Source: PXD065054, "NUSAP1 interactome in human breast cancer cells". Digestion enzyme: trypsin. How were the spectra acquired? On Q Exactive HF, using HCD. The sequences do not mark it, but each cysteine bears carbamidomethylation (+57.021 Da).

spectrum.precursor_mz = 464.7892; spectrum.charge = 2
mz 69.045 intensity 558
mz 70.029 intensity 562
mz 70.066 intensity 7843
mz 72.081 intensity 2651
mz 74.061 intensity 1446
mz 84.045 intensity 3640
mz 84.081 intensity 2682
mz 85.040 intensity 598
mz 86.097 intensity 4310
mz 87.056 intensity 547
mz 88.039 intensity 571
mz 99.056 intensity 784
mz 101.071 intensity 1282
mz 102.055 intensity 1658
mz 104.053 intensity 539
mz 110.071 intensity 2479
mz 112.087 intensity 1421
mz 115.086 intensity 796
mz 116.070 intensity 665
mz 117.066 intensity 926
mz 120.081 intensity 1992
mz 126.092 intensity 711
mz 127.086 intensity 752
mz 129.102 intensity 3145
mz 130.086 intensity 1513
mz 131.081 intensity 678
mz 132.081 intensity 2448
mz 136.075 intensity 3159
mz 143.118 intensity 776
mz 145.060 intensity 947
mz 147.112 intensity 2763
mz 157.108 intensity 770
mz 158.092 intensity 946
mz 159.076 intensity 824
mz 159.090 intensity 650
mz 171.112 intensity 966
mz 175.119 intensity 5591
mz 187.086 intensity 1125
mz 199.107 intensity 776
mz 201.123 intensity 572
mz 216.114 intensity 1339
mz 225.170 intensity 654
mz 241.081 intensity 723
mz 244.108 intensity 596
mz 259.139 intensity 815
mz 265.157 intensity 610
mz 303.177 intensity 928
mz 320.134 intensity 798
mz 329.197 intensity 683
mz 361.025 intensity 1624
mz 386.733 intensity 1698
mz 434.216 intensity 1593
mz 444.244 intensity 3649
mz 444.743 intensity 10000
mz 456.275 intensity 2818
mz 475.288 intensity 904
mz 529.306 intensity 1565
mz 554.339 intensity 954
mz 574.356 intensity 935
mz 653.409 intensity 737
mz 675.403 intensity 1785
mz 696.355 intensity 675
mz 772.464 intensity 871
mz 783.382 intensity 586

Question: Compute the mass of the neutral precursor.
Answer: With 1.00728 as the proton mass, (m/z − 1.00728) × 2 = 927.564 Da.

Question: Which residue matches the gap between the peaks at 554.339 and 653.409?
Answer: The spacing comes out at 99.070. That corresponds to valine (V), residue mass 99.068.

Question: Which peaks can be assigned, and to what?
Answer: y1+ = 175.119, y7+ = 772.464, y7++ = 386.733, b5+ = 554.339, b6+ = 653.409, y1-H2O+ = 157.108, y1-NH3+ = 158.092, y2-NH3+ = 259.139, prec-NH3++ = 456.275, imm. V = 72.081, imm. T = 74.061, imm. L/I = 86.097, imm. N = 87.056, imm. R-NH3 = 112.087

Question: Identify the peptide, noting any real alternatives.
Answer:
1) RINVAVTR | 95%

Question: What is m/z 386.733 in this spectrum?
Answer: m/z 386.733: y7++, the last 7 residues (INVAVTR), charge 2+.